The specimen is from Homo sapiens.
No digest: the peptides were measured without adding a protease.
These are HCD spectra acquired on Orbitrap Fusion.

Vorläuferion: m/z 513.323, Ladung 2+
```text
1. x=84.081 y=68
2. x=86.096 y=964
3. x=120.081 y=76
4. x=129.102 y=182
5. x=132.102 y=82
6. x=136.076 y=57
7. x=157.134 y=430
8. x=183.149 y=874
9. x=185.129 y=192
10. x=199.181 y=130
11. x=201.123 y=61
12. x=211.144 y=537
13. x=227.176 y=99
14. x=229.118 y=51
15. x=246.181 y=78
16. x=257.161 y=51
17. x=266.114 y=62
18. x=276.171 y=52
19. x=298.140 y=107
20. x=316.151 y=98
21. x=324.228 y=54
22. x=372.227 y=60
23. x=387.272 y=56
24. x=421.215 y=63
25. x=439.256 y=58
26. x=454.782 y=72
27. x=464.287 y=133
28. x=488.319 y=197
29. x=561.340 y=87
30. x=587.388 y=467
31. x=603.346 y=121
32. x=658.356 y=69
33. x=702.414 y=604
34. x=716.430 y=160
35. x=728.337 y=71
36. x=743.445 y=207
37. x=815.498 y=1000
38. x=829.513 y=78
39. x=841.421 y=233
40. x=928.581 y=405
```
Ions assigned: y3 +IRV (387.272), y5 +SL (587.388), y6 +D (702.414), y7 +I (815.498), y8 +L (928.581), b2 +PL (211.144), b3 +I (324.228), b4 +D (439.256), b8²⁺ (454.782), y2-NH3 (257.161), a2 (183.149), LI-CO internal (199.181), SL internal (201.123), LI internal (227.176), ID internal (229.118), IDS-H2O internal (298.140), IDS internal (316.151), L/I immonium (86.096)
Leading candidate: PLIDSLIRV - firm, 99%
Calculated mass: 1024.6281 Da
Explained intensity: 67%
Bond coverage: 6 of 8
Source protein: Protein SAAL1 (SAAL1, Q96ER3)
Taxon: Homo sapiens
Neutral mass: 1024.631 Da